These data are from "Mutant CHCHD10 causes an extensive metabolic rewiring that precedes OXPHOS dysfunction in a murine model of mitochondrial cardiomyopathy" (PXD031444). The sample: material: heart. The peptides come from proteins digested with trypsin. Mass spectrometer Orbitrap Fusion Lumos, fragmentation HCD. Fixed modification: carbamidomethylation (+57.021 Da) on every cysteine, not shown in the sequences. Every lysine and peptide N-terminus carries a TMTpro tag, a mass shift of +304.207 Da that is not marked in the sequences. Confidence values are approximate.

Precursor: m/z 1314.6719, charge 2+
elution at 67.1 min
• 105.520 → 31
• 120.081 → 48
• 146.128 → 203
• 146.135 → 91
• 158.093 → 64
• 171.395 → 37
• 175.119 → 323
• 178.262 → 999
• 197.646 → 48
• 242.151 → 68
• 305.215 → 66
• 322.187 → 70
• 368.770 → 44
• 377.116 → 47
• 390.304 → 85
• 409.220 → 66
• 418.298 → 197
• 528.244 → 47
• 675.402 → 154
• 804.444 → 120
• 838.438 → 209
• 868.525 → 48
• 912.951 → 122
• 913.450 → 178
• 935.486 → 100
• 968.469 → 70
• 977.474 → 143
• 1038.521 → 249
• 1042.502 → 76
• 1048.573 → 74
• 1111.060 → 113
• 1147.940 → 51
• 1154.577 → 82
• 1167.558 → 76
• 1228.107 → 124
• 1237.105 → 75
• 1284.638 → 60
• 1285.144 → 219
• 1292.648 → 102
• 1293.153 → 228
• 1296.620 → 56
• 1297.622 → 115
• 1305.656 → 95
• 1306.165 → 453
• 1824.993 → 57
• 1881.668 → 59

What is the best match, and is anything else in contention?
LQEEMLQREEAESTLQSFR - 0.99

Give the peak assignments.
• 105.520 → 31 [none]
• 120.081 → 48 [Imm-F]
• 146.128 → 203 [none]
• 146.135 → 91 [none]
• 158.093 → 64 [y1-NH3]
• 171.395 → 37 [none]
• 175.119 → 323 [y1]
• 178.262 → 999 [none]
• 197.646 → 48 [none]
• 242.151 → 68 [internal LQ]
• 305.215 → 66 [cleaved tag]
• 322.187 → 70 [y2]
• 368.770 → 44 [none]
• 377.116 → 47 [none]
• 390.304 → 85 [a1]
• 409.220 → 66 [y3]
• 418.298 → 197 [b1]
• 528.244 → 47 [none]
• 675.402 → 154 [b3]
• 804.444 → 120 [b4]
• 838.438 → 209 [y7]
• 868.525 → 48 [none]
• 912.951 → 122 [y15++]
• 913.450 → 178 [y15++ M+1]
• 935.486 → 100 [b5]
• 968.469 → 70 [y16-H2O++]
• 977.474 → 143 [y16++]
• 1038.521 → 249 [y9]
• 1042.502 → 76 [none]
• 1048.573 → 74 [b6]
• 1111.060 → 113 [none]
• 1147.940 → 51 [none]
• 1154.577 → 82 [none]
• 1167.558 → 76 [y10]
• 1228.107 → 124 [none]
• 1237.105 → 75 [none]
• 1284.638 → 60 [none]
• 1285.144 → 219 [none]
• 1292.648 → 102 [none]
• 1293.153 → 228 [none]
• 1296.620 → 56 [y11]
• 1297.622 → 115 [none]
• 1305.656 → 95 [precursor-H2O++]
• 1306.165 → 453 [precursor-NH3++]
• 1824.993 → 57 [none]
• 1881.668 → 59 [none]

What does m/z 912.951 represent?
The ion observed at m/z 912.951 is y15++. It represents the last 15 residues (MLQREEAESTLQSFR), charge 2+.